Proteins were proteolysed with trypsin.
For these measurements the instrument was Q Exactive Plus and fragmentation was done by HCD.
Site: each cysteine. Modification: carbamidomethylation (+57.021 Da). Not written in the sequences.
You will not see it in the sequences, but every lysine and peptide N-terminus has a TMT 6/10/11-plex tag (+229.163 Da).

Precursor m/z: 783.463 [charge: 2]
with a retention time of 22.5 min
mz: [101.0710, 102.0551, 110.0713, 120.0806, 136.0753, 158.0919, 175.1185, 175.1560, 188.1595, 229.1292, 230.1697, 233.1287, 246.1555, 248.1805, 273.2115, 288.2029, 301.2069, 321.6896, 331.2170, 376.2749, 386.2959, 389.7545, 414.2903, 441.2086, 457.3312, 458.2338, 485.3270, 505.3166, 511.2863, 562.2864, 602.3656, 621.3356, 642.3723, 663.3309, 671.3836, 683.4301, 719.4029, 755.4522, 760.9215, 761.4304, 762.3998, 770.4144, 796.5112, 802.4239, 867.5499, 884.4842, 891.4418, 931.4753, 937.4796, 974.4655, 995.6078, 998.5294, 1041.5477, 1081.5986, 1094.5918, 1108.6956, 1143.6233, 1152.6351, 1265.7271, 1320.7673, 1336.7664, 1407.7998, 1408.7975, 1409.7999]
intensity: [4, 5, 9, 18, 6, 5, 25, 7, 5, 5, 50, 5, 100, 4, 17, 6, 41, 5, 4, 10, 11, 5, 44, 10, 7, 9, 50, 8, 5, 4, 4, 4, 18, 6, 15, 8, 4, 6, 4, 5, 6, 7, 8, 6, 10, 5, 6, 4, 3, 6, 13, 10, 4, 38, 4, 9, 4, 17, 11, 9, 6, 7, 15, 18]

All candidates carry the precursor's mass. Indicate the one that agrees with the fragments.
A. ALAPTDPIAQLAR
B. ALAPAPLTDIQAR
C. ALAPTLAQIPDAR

C

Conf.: 99%
Annotation: {"Q immonium": 101.07, "y1-NH3": 158.09, "y1": 175.12, "y2-NH3": 229.13, "whole tag": 230.17, "y2": 246.16, "a1": 273.21, "b1": 301.21, "a2": 386.30, "b2": 414.29, "y4-NH3": 441.21, "a3": 457.33, "y4": 458.23, "b3": 485.33, "internal PTLAQ": 511.29, "b5": 683.43, "y7": 770.41, "b6": 796.51, "b7": 867.55, "b8": 995.61, "y10": 1081.60, "b9": 1108.70, "y11": 1152.64, "y12": 1265.73, "b11": 1320.77}